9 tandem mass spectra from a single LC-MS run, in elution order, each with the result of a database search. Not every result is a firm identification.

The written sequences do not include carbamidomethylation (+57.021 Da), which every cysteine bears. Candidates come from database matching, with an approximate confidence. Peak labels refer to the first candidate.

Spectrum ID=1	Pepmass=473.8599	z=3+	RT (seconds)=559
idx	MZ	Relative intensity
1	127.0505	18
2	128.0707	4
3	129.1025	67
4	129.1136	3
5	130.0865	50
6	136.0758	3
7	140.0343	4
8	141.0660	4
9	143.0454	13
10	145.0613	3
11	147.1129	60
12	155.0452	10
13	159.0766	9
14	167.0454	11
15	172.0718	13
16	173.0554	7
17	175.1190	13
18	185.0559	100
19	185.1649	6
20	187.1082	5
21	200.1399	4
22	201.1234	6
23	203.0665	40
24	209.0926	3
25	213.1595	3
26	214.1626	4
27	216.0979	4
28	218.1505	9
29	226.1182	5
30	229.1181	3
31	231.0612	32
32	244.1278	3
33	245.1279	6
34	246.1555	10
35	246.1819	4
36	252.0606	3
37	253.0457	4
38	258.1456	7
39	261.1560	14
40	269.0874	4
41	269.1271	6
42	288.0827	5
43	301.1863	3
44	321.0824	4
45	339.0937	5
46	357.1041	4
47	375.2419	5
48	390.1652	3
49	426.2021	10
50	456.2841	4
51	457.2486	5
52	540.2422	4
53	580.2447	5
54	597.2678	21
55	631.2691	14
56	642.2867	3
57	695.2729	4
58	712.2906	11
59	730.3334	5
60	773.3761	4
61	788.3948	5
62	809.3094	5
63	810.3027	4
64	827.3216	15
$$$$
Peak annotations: no ion series assigned
Likeliest peptide: not identified

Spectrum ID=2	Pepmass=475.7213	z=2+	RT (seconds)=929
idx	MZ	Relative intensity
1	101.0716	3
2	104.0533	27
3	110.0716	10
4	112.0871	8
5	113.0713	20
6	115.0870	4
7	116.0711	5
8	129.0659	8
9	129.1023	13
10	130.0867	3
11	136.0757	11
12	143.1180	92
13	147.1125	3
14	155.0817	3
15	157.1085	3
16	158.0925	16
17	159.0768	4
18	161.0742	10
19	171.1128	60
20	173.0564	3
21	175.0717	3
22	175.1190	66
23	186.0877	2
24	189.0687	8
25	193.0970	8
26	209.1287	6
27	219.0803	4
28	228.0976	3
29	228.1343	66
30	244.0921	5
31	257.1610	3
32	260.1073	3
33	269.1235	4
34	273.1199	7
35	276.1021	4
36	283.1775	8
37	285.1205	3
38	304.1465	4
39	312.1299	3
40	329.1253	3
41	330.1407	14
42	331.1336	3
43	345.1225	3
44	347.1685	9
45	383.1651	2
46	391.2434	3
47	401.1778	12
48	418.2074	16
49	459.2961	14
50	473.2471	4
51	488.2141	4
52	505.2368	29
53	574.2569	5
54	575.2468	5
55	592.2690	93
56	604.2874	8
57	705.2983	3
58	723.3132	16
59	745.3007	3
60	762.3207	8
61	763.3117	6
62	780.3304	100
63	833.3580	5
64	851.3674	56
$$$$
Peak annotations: [(175.12, "y1"), (418.21, "y3"), (505.24, "y4"), (780.33, "y6"), (171.11, "b2"), (157.11, "y1-H2O"), (158.09, "y1-NH3"), (273.12, "y2-NH3"), (401.18, "y3-NH3"), (488.21, "y4-NH3"), (762.32, "y6-H2O"), (763.31, "y6-NH3"), (143.12, "a2"), (244.09, "internal QD"), (276.10, "internal M(ox)Q"), (101.07, "Imm-Q"), (104.05, "Imm-M"), (112.09, "Imm-R-NH3")]
Likeliest peptide: AVM(ox)QSQDR
How sure: 55%
Other contenders: none close

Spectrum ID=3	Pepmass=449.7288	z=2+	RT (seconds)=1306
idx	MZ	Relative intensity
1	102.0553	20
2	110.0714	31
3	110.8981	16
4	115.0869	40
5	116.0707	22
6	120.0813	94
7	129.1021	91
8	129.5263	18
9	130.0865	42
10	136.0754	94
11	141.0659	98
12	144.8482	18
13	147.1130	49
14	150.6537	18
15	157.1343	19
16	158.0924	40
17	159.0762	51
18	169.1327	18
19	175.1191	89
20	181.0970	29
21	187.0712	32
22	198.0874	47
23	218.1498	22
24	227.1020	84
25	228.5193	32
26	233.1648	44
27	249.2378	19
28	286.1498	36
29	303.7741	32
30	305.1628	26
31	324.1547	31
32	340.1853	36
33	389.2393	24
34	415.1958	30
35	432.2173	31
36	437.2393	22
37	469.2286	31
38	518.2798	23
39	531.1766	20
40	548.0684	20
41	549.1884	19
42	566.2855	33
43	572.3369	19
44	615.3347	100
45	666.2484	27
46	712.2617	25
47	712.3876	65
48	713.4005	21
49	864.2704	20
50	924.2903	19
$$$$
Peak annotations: [(147.11, "y1"), (389.24, "y3"), (518.28, "y4"), (615.33, "y5"), (712.39, "y6"), (187.07, "b2"), (129.10, "y1-H2O"), (130.09, "y1-NH3"), (159.08, "a2"), (324.15, "internal PPE"), (340.19, "internal PEL"), (437.24, "internal PPEL"), (469.23, "internal PELE"), (566.29, "internal PPELE"), (102.06, "Imm-E")]
Likeliest peptide: ADPPELEK
How sure: 90%
Other contenders: none close

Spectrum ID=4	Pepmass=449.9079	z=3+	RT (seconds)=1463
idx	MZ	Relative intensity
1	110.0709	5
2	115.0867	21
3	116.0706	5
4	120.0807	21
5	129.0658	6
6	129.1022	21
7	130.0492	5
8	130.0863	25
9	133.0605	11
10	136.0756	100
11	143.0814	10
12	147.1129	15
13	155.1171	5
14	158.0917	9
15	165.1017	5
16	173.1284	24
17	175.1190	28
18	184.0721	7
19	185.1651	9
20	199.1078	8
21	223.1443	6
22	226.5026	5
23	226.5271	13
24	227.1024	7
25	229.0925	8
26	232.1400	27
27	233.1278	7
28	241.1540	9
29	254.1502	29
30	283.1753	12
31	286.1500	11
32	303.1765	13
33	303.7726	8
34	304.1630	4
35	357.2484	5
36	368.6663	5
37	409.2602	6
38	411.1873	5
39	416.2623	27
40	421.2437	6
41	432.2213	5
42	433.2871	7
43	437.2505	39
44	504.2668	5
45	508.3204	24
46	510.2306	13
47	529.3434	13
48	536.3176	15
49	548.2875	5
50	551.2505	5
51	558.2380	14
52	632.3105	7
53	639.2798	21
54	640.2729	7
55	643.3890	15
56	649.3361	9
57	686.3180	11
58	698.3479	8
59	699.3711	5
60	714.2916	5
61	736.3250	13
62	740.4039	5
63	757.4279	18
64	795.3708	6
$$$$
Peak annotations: no ion series assigned
Likeliest peptide: not identified

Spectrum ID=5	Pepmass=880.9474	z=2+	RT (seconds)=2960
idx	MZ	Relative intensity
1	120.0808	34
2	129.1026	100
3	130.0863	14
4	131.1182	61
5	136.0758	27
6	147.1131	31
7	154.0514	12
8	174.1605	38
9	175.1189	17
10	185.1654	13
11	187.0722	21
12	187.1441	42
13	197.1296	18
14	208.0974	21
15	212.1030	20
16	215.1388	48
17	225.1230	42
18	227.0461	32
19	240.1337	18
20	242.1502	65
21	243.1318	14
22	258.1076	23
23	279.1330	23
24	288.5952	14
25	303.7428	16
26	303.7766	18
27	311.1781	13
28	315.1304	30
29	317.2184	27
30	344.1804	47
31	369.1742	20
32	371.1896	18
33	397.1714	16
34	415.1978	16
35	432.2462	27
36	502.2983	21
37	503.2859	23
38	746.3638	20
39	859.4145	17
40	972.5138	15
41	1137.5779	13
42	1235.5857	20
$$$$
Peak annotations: [(147.11, "y1"), (317.22, "y3"), (502.30, "y5"), (972.51, "y9"), (242.15, "b2"), (371.19, "b3"), (129.10, "y1-H2O"), (130.09, "y1-NH3"), (225.12, "b2-NH3"), (315.13, "internal QEG"), (120.08, "Imm-F")]
Likeliest peptide: IQEGVFDINNEANGIK
How sure: 90%
Other contenders: none close

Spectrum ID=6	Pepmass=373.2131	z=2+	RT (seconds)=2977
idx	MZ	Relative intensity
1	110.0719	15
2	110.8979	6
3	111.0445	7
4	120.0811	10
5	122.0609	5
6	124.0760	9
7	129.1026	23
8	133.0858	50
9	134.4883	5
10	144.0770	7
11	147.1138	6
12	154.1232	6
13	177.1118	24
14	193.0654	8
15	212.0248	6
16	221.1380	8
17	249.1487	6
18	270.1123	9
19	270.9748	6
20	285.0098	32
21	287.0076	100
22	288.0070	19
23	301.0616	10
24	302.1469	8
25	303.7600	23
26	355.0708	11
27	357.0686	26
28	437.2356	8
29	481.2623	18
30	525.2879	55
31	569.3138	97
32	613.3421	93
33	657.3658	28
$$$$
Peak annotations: no ion series assigned
Likeliest peptide: none found

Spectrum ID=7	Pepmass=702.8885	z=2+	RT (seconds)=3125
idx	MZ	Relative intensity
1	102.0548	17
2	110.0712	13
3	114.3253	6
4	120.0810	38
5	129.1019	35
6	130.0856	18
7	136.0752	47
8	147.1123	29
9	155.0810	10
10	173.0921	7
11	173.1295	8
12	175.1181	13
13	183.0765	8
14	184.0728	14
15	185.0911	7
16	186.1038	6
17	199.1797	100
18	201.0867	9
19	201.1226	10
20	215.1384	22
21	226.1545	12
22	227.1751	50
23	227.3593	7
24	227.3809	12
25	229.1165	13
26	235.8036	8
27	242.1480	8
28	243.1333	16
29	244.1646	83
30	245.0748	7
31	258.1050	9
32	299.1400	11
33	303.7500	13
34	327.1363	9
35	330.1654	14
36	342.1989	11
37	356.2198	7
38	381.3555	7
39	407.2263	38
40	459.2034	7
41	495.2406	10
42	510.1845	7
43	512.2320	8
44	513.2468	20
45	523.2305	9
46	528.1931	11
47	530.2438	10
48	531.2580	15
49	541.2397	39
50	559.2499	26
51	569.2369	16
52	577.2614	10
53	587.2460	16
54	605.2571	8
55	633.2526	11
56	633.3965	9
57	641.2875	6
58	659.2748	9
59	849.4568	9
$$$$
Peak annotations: [(147.11, "y1"), (244.16, "y2"), (407.23, "y3"), (633.40, "y5"), (849.46, "y7"), (227.18, "b2"), (356.22, "b3"), (129.10, "y1-H2O"), (130.09, "y1-NH3"), (226.15, "y2-H2O"), (199.18, "a2"), (330.17, "internal TDL"), (342.20, "internal DLL"), (459.20, "internal ETDL"), (102.05, "Imm-E"), (136.08, "Imm-Y")]
Likeliest peptide: LLEAETDLLYPK
How sure: 80%
Other contenders: none close

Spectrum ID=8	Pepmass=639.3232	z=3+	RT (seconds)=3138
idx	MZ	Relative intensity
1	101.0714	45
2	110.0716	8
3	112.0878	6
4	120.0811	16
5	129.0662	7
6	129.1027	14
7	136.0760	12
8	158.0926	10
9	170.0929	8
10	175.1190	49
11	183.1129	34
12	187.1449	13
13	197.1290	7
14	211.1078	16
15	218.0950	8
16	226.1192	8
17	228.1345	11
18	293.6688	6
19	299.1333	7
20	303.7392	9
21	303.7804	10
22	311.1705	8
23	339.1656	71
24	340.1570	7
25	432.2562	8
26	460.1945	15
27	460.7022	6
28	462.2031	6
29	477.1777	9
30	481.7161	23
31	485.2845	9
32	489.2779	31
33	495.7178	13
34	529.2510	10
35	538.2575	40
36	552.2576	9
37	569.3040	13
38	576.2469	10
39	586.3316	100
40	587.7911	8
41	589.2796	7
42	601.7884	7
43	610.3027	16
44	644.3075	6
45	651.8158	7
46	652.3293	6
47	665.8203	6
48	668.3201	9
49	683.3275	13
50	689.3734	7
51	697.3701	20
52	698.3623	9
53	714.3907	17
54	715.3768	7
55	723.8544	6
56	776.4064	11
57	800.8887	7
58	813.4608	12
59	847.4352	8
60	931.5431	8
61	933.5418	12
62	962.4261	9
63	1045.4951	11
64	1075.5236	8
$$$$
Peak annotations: no ion series assigned
Likeliest peptide: no reliable match

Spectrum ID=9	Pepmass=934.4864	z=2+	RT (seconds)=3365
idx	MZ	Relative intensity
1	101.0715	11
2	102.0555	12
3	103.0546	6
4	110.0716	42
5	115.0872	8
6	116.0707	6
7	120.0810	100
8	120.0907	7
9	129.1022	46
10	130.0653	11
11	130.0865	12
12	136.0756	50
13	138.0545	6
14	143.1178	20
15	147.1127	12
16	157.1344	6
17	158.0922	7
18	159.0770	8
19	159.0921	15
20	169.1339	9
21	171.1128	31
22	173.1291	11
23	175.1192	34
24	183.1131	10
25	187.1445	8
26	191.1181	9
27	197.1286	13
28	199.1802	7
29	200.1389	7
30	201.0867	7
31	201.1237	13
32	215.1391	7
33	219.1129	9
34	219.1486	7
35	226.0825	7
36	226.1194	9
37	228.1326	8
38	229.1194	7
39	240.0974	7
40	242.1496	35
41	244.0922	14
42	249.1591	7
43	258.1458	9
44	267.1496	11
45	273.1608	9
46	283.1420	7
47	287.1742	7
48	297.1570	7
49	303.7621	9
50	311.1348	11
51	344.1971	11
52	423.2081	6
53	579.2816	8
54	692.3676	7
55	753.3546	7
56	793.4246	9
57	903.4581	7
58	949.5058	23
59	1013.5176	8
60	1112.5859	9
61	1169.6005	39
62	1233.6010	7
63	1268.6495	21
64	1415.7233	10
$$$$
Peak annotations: no ion series assigned
Likeliest peptide: no confident match

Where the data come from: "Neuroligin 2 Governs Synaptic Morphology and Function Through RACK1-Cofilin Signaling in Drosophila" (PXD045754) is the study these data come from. Sample origin: Drosophila melanogaster. The study asks how Drosophila Neuroligin 2 (DNlg2) controls F-actin assembly at the neuromuscular junction. Mass spectrometry was used to find DNlg2-interacting proteins. One experiment used GFP-Trap pull-down of EGFP-tagged DNlg2 against a GFP-only control. The other used GST pull-downs of the extracellular and intracellular DNlg2 fragments incubated with adult fly head lysate. Sample conditions: extract: affinity pull-down. Enzyme used for proteolysis: trypsin. Fragment spectra were generated by HCD and measured on Q Exactive.